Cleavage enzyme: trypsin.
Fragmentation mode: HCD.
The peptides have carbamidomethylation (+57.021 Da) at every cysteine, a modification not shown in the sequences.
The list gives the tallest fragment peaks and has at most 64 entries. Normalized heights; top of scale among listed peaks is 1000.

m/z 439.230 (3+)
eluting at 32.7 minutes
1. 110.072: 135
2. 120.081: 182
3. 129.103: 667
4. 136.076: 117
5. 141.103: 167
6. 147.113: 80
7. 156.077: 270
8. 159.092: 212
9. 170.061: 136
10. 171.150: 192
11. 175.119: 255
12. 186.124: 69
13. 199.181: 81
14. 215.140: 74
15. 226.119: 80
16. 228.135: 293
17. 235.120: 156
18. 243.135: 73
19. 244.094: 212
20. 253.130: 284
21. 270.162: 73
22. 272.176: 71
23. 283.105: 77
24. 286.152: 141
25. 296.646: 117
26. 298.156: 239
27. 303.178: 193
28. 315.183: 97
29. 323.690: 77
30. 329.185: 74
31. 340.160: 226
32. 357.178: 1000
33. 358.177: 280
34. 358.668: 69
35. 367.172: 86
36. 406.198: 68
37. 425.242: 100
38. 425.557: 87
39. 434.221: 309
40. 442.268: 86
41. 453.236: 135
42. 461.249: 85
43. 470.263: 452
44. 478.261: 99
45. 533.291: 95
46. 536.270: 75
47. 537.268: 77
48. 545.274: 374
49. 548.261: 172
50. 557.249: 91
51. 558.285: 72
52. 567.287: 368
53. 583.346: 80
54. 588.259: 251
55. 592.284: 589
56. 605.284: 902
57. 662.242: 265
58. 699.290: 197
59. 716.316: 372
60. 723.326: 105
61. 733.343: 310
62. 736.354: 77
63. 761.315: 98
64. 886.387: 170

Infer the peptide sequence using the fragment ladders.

The precursor is at m/z 439.230, its charge is 3+, and its neutral mass is 1314.668 Da.

y series, reading in from the C-terminus, initial value water plus a proton (19.018):
y1 175.119: +156.101 = R
y2 303.178: +128.059 = Q
y3 434.221: +131.043 = M
y4 548.261: +114.040 = N
y5 605.284: +57.023 = G
y6 733.343: +128.059 = Q
Last y ion to MH+: 582.33 = an unassigned stretch

b series, N-terminal end first, starting from the mass of a proton (1.007):
b2 228.135: +227.128 = a gap (could be A + R, or L/I + N, or Q + V, in either order)
b3 357.178: +129.043 = E
b4 470.263: +113.085 = L/I
b5 583.346: +113.083 = L/I

These steps get as far as [gap 227.128]ELLQGNMQR, leaving the gaps open. Read L as L or I.

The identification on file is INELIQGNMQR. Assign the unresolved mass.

Gap 227.128 -> IN (227.127)
The peptide's calculated mass is 1314.671 Da.

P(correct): 99%
Assigned peaks: y1 = 175.119; int. EL-CO = 215.140; b2 = 228.135; int. EL = 243.135; int. NE = 244.094; y2-NH3 = 286.152; y2 = 303.178; a3 = 329.185; b3 = 357.178; y6++ = 367.172; y3 = 434.221; a4 = 442.268; b4-NH3 = 453.236; b4 = 470.263; y9-NH3++ = 536.270; y4 = 548.261; b5 = 583.346; y5-NH3 = 588.259; y5 = 605.284; y6-NH3 = 716.316; y6 = 733.343